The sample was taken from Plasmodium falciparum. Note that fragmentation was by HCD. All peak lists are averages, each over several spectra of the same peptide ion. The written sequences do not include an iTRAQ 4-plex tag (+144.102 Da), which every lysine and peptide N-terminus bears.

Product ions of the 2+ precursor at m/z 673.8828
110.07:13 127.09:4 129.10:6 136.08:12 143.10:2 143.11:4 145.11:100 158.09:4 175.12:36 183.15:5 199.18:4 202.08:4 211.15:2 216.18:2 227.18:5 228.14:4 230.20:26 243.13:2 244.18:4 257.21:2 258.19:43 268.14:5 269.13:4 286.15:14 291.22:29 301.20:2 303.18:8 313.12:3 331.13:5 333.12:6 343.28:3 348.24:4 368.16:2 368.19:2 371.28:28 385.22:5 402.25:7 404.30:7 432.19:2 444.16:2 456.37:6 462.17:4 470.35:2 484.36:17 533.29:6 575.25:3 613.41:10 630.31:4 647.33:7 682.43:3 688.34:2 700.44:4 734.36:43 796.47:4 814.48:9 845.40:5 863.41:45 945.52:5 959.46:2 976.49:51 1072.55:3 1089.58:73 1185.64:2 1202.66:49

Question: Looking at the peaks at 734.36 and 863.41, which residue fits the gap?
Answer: Measured gap 129.05 versus residue mass 129.04: a match to glutamate (E).

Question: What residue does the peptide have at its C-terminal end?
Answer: R = arginine.

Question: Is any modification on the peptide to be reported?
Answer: No reportable modification.

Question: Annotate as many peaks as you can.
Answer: y1+ (175.12), y2+ (303.18), y3+ (402.25), y4+ (533.29), y5+ (647.33), y6+ (734.36), y7+ (863.41), y8+ (976.49), y9+ (1089.58), b1+ (258.19), b2+ (371.28), b3+ (484.36), b4+ (613.41), b5+ (700.44), b6+ (814.48), b7+ (945.52), y1-NH3+ (158.09), y2-NH3+ (286.15), y3-NH3+ (385.22), y5-NH3+ (630.31), y7-H2O+ (845.40), y8-NH3+ (959.46), y9-NH3+ (1072.55), b5-H2O+ (682.43), b6-H2O+ (796.47), a1+ (230.20), a2+ (343.28), a3+ (456.37), internal-LL-CO (199.18), internal-SN (202.08), internal-LL (227.18), internal-VQ (228.14), internal-LE (243.13), internal-ESN-H2O (313.12), internal-ESN (331.13), internal-SNM (333.12), internal-SNMV (432.19), internal-ESNM (462.17), tag ion (145.11)

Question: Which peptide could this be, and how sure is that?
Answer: ILLESNMVQR (99%)

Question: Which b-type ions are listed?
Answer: b1, b2, b3, b4, b5, b6 and b7.

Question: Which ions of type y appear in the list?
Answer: y1, y2, y3, y4, y5, y6, y7, y8 and y9.